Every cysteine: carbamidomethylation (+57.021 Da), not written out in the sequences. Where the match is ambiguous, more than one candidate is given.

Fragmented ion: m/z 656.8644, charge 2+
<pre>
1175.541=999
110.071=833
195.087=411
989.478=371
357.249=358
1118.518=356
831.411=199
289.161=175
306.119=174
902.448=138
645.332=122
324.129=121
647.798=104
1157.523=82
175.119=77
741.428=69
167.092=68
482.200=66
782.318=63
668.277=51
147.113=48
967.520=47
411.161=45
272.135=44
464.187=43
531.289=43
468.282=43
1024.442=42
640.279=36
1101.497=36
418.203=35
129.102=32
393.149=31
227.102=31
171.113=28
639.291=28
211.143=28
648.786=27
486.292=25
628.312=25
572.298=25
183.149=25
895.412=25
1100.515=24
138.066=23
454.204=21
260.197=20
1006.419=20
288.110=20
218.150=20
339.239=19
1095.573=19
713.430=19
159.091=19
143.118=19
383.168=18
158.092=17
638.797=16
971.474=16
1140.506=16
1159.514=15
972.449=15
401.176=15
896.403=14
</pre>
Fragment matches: [(129.10, "y1-H2O"), (147.11, "y1"), (218.15, "y2"), (572.30, "y5"), (713.43, "a6"), (741.43, "b6"), (967.52, "b8"), (1095.57, "b9")]
Candidates, best first:
#1 REQITLPEQAK (strong)
Theoretical neutral mass: 1311.7147 Da
Mass error: -0.3 ppm
Share of listed intensity explained: 5%
Bond coverage: 4 of 10
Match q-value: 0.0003
Order not fixed by the main ion series: R1-L6, P7-E8

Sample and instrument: The sample: material: cells. enzyme=trypsin. The experiment used Orbitrap Fusion Lumos as its mass spectrometer.